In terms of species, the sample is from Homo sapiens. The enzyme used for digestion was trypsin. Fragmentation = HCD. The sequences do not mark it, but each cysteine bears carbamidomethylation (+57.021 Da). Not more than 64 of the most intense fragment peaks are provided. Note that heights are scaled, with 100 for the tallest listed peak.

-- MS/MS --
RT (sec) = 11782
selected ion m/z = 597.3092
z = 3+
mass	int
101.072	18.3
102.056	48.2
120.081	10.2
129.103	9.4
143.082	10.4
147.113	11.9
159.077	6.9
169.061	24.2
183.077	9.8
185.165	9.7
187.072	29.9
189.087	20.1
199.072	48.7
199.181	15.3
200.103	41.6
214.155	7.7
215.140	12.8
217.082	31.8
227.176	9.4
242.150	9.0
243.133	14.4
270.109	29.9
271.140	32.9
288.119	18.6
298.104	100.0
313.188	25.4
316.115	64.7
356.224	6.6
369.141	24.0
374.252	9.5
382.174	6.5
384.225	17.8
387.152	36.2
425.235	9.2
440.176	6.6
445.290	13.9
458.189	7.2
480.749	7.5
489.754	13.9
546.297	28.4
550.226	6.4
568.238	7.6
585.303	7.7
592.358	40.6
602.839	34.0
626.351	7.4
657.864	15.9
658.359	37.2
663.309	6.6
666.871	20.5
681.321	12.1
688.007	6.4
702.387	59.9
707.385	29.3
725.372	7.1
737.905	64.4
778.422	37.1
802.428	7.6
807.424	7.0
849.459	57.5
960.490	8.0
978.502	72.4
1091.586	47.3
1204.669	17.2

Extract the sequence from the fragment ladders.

Precursor: m/z 597.3092; charge: 3+; neutral mass: 1788.906 Da.

The y-ion series, read from the C-terminus, with a start of 19.018 (water plus a proton):
y1 147.113: +128.095 = K
y3 374.252: +227.139 = possibly A + R, or L/I + N, or Q + V (order not shown)
y4 445.290: +71.038 = A
y5 592.358: +147.068 = F
y6 707.385: +115.027 = D
y7 778.422: +71.037 = A
y8 849.459: +71.037 = A
y9 978.502: +129.043 = E
y10 1091.586: +113.084 = L/I
y11 1204.669: +113.083 = L/I
From the end of the y ladder to the whole peptide (MH+): 585.24 = a gap that this step does not resolve

The b-ion series, read from the N-terminus, with a start of 1.007 (one proton):
b ion 187.072: +186.065 = possibly W, or A + D, or E + G (order not shown)
b ion 316.115: +129.043 = E
b ion 387.152: +71.037 = A
b ion 458.189: +71.037 = A

Between the cleavages of b 458.189 and y 1204.669, by the precursor mass: 128.06 = Q

Result: [186.065 Da]EAAQLLEAADFA[227.139 Da]K, incomplete where a mass is shown. L = Leu or Ile.

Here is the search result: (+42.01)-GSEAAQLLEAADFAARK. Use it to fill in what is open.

(+42.01)-GS accounts for the 186.065 gap (calc. 186.064).
AR accounts for the 227.139 gap (calc. 227.138).
Peptide mass: 1788.901 Da (calculated).

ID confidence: 99%
Annotated peaks:
imm. Q	101.07
imm. E	102.06
imm. F	120.08
y1-H2O	129.10
AA internal	143.08
y1	147.11
a2	159.08
b2-H2O	169.06
b2	187.07
SE-CO internal	189.09
SE-H2O internal	199.07
LL-CO internal	199.18
AQ internal	200.10
QL-CO internal	214.16
LE-CO internal	215.14
SE internal	217.08
LL internal	227.18
QL internal	242.15
LE internal	243.13
AAQ internal	271.14
a3	288.12
b3-H2O	298.10
AQL internal	313.19
b3	316.12
b4-H2O	369.14
y3	374.25
AAQL internal	384.23
b4	387.15
y8(2+)	425.24
b5-H2O	440.18
y4	445.29
b5	458.19
y9-H2O(2+)	480.75
y9(2+)	489.75
y10(2+)	546.30
b6-H2O	568.24
y5	592.36
y11(2+)	602.84
y12-H2O(2+)	657.86
y12-NH3(2+)	658.36
y12(2+)	666.87
b7-H2O	681.32
y13(2+)	702.39
y6	707.39
y14(2+)	737.91
y7	778.42
y15(2+)	802.43
y8	849.46
y9-H2O	960.49
y9	978.50
y10	1091.59
y11	1204.67